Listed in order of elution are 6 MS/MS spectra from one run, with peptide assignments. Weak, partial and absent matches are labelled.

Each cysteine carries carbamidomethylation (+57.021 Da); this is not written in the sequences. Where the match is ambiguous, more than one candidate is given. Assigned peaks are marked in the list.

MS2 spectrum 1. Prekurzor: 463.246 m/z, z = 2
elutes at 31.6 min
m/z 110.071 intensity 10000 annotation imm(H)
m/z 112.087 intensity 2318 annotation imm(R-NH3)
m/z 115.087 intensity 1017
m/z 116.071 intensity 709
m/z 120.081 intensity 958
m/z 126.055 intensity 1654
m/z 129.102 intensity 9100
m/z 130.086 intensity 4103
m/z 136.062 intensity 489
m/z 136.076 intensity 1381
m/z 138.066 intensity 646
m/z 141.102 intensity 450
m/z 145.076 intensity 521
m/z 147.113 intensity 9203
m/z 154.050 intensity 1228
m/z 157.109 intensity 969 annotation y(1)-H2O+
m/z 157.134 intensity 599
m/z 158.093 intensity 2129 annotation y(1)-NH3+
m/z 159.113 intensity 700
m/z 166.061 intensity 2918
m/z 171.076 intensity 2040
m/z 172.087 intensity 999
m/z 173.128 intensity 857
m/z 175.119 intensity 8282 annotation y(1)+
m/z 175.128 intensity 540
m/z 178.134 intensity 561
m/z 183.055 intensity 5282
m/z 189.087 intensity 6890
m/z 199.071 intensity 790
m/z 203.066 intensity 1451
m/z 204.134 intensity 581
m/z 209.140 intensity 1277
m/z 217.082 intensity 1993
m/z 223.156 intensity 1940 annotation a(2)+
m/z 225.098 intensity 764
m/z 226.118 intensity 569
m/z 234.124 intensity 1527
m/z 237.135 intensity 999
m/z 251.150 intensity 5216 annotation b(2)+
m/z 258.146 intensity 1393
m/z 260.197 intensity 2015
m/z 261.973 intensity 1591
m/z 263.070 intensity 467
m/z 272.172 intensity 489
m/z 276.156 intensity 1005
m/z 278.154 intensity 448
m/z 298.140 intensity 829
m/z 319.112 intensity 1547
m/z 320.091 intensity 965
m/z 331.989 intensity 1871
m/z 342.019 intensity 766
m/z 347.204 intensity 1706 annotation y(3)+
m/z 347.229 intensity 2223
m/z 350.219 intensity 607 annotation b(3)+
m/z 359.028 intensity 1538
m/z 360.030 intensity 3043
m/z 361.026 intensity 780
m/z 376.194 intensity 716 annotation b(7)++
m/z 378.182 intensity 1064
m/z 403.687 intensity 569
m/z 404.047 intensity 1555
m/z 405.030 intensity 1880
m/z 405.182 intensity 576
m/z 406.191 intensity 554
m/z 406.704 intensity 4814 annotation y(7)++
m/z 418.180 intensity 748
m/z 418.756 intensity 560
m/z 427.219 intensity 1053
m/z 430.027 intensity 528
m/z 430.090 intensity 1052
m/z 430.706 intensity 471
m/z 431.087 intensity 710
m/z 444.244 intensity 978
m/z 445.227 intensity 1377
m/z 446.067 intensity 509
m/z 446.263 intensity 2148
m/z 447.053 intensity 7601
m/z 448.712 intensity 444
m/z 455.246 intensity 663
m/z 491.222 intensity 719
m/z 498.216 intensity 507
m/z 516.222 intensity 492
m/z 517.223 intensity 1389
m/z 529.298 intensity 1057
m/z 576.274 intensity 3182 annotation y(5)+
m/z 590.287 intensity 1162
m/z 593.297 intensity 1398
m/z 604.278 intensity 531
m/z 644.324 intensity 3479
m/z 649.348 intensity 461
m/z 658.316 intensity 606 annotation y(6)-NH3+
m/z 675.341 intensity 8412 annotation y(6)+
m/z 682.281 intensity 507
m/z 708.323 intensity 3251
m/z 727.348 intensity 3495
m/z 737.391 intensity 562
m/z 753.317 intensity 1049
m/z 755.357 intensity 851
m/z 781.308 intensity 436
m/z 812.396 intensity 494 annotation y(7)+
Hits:
  LHVNDTAR (60%)
  anything else (40%)
Neutral mass: 924.477 Da

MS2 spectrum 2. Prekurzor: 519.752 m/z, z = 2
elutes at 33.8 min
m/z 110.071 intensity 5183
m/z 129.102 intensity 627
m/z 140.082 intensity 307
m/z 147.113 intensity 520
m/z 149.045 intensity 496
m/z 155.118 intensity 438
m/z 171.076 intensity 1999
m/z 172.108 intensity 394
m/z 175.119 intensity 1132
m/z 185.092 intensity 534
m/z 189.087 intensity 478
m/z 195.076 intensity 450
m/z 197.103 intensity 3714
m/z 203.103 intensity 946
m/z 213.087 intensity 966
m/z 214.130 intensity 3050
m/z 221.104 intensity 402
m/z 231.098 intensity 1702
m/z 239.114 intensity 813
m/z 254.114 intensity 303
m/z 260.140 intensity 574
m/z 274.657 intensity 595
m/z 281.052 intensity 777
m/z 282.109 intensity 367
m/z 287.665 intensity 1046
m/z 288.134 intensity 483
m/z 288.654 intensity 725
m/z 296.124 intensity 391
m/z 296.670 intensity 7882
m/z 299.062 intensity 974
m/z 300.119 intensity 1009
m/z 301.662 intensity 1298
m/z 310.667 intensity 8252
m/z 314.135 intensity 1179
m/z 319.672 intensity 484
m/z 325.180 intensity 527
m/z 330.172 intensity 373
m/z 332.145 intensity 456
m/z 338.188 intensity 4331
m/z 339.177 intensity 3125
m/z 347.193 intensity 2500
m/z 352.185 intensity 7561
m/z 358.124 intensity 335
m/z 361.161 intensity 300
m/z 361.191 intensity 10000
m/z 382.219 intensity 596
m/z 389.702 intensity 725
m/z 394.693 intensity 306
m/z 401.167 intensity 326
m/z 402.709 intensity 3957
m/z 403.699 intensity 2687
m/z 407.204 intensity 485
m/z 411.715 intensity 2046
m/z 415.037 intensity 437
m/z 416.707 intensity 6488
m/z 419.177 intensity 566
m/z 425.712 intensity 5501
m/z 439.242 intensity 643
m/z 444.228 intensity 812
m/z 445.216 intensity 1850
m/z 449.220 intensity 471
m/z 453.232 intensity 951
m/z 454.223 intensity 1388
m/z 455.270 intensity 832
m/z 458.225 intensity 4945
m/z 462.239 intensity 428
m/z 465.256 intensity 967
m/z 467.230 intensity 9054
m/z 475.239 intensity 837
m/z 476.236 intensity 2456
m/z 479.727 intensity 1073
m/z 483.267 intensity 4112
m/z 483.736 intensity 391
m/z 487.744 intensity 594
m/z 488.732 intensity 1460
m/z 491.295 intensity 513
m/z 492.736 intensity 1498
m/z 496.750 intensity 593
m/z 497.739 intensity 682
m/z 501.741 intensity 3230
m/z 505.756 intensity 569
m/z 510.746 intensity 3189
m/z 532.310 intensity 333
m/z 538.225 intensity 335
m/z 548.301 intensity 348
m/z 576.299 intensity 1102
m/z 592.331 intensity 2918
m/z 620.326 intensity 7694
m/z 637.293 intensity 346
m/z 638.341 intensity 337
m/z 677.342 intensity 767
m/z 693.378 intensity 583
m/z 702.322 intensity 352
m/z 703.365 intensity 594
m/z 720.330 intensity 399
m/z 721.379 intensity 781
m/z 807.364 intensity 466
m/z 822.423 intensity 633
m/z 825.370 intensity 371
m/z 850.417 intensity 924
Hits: not identified
Neutral mass: 1037.489 Da

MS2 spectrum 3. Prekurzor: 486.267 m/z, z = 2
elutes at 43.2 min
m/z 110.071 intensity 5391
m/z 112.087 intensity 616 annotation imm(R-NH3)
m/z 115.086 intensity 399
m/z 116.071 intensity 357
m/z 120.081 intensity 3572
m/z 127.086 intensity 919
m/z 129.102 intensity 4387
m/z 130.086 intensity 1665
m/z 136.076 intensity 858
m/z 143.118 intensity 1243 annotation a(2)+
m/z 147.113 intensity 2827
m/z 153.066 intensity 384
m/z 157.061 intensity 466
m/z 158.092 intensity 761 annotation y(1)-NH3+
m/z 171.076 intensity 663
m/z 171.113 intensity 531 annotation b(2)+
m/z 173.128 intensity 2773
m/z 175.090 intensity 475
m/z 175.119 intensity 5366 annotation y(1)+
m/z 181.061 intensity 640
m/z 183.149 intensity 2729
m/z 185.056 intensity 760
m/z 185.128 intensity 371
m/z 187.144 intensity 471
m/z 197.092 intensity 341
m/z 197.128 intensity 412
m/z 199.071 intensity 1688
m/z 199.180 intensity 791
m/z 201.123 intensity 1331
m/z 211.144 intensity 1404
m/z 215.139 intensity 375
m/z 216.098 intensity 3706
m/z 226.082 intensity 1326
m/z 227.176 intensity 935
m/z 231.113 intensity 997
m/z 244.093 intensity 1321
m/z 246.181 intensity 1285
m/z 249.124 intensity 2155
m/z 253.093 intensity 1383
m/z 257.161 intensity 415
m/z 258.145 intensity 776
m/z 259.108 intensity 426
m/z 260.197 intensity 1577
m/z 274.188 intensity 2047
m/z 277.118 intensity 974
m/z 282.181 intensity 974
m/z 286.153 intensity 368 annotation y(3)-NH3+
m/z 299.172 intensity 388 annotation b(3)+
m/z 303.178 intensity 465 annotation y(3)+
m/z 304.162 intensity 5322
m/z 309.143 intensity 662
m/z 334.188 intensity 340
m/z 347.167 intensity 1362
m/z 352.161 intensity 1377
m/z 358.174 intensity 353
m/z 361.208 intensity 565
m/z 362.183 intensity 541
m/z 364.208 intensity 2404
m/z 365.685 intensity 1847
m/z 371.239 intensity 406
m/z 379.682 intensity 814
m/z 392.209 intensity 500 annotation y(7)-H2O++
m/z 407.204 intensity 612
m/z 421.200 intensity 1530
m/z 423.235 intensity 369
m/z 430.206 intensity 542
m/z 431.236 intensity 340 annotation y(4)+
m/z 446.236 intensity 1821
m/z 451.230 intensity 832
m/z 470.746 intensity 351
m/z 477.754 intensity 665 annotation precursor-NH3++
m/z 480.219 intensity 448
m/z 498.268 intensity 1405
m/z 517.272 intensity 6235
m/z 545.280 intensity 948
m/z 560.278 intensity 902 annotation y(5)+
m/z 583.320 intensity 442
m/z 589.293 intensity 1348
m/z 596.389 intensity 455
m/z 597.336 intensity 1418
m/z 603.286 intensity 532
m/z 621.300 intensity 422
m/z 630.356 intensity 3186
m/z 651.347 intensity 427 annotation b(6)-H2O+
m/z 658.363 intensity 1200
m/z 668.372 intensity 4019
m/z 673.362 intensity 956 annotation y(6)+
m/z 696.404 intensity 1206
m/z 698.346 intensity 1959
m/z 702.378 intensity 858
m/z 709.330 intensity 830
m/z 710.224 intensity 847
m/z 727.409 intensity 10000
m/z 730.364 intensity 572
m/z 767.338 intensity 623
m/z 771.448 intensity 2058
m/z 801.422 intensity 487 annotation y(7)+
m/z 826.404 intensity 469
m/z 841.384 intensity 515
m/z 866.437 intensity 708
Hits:
  GLQIEQGAR (80%)
  anything else (20%)
Neutral mass: 970.519 Da

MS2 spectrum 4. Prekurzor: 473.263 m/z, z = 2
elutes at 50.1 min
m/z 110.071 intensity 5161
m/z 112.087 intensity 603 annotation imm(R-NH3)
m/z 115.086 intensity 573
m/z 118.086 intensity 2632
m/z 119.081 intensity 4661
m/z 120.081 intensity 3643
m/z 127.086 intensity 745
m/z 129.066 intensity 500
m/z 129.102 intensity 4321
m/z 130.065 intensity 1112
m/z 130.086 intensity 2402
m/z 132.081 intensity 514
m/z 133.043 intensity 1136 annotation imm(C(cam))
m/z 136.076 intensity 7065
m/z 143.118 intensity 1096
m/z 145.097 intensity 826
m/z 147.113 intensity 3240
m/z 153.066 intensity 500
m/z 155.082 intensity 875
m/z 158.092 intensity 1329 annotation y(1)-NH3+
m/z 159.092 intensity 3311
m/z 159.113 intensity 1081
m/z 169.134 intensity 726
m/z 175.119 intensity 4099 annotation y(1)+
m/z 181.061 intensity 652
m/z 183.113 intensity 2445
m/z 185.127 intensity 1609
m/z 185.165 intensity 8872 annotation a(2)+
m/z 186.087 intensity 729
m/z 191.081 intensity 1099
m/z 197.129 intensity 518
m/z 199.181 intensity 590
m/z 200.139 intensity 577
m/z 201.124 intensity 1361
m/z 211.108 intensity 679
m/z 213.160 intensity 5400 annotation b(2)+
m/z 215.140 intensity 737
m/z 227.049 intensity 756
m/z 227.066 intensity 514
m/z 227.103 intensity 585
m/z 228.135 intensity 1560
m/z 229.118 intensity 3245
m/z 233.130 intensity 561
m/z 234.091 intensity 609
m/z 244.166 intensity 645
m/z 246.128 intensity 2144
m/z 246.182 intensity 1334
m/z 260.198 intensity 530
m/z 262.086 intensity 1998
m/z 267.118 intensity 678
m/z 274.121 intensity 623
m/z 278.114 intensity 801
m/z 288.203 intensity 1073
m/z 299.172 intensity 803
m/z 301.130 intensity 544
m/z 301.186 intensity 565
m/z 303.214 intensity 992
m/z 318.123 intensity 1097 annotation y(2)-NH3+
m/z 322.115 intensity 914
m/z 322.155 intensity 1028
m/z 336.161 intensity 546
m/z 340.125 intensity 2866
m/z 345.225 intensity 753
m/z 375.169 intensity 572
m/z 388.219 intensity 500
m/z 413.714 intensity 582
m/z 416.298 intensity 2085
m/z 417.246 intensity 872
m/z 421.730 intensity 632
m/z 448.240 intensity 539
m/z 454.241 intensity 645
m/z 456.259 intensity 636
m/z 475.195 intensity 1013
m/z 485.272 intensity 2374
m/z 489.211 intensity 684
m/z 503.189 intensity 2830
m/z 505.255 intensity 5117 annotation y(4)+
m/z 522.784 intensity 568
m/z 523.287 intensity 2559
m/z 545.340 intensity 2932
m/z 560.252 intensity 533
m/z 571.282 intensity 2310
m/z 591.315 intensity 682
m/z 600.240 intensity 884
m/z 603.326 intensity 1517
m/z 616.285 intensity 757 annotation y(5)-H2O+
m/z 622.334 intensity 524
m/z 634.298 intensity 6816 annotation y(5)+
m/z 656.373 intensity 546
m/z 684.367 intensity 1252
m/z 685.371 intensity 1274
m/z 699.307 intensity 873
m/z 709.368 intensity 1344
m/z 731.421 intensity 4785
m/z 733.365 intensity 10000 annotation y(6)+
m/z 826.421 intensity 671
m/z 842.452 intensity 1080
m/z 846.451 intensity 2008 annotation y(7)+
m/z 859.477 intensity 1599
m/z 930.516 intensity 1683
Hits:
  VLVEGICR (95%)
Monoisotopic mass: 944.5113 Da
Neutral mass: 944.511 Da

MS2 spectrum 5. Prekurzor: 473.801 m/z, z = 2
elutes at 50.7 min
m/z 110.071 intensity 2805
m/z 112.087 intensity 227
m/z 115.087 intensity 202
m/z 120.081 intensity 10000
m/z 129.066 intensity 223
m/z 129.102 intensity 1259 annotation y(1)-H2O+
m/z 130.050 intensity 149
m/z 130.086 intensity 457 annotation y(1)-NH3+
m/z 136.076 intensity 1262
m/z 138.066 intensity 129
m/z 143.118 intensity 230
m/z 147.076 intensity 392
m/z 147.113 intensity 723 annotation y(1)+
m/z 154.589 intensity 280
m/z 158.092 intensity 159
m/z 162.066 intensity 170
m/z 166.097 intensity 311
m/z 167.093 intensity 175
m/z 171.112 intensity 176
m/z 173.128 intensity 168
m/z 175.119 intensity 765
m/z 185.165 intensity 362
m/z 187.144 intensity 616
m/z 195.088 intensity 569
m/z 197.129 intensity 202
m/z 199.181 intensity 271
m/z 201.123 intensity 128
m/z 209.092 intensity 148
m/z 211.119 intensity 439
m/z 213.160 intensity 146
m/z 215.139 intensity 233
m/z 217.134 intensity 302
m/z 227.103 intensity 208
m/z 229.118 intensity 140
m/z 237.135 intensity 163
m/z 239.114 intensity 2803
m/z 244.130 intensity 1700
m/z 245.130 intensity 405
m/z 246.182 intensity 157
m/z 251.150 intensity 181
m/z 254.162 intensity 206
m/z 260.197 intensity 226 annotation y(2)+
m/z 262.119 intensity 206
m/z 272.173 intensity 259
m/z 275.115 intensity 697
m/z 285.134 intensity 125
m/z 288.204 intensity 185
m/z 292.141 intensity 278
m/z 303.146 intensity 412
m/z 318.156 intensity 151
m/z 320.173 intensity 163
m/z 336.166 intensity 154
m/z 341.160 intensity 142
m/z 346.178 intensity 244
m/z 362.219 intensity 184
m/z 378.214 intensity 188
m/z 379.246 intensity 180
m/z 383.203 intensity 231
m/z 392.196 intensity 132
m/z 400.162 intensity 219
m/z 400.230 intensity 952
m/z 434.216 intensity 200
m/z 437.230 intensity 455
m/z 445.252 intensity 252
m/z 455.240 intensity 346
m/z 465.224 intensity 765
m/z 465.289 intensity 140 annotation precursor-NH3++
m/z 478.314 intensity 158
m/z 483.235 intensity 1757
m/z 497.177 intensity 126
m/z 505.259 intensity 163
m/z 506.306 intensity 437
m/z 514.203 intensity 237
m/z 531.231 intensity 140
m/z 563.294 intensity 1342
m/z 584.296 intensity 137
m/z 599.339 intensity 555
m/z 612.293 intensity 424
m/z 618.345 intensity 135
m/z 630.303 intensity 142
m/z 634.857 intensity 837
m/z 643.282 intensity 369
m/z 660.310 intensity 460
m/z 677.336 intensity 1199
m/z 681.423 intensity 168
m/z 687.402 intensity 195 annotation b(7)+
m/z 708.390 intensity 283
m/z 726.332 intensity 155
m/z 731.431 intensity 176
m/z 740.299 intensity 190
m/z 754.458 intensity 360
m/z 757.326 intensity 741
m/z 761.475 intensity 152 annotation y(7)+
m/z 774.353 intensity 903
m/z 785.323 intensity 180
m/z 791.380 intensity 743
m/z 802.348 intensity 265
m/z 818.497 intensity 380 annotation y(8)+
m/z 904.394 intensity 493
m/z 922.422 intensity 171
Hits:
  KGSLTSLLK (45%)
  anything else (55%)
Neutral mass: 945.587 Da

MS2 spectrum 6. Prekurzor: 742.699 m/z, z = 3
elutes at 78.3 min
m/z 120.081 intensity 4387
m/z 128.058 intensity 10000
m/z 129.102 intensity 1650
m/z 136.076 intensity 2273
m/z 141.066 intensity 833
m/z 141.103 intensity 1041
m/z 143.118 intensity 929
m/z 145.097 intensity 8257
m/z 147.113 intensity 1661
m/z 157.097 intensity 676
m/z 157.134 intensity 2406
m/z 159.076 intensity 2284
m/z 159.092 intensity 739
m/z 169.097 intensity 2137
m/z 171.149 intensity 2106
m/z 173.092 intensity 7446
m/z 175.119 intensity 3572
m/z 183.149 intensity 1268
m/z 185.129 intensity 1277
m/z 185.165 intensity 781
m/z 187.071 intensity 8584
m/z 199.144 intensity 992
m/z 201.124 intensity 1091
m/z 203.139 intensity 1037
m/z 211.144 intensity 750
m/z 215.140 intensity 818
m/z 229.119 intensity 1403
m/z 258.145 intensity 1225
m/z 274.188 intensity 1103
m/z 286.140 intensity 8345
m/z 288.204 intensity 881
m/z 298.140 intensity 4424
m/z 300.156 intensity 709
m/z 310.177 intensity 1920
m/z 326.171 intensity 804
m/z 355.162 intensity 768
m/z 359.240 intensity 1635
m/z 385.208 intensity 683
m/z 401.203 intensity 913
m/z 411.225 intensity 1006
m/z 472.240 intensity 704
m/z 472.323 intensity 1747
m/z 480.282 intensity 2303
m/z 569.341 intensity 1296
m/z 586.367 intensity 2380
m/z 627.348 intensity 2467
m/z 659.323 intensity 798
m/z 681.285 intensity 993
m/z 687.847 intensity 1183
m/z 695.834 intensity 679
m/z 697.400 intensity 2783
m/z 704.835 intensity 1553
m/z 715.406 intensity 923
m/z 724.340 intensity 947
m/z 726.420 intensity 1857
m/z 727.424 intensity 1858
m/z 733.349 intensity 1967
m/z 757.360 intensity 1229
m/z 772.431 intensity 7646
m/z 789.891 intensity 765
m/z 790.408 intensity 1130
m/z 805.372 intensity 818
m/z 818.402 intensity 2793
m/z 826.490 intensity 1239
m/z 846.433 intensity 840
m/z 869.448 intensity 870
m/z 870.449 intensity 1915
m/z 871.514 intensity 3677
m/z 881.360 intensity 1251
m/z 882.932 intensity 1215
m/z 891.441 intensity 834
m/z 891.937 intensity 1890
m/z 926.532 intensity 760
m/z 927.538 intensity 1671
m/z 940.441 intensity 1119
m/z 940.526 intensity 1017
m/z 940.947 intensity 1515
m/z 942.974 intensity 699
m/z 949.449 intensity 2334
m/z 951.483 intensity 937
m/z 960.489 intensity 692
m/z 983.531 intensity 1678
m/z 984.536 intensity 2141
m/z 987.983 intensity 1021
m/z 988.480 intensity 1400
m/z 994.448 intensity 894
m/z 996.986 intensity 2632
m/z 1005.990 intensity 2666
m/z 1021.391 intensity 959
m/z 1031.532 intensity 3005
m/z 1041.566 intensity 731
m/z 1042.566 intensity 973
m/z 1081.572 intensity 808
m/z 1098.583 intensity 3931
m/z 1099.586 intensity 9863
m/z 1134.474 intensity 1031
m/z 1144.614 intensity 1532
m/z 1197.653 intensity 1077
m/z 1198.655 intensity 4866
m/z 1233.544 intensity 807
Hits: not identified
Neutral mass: 2225.075 Da

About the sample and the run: This one is from Dehalobacter restrictus. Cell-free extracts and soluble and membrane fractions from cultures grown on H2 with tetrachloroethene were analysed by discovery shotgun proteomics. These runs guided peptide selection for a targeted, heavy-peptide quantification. enzyme=trypsin. The mass spectrometer used was Orbitrap Exploris 480, with HCD as the fragmentation method.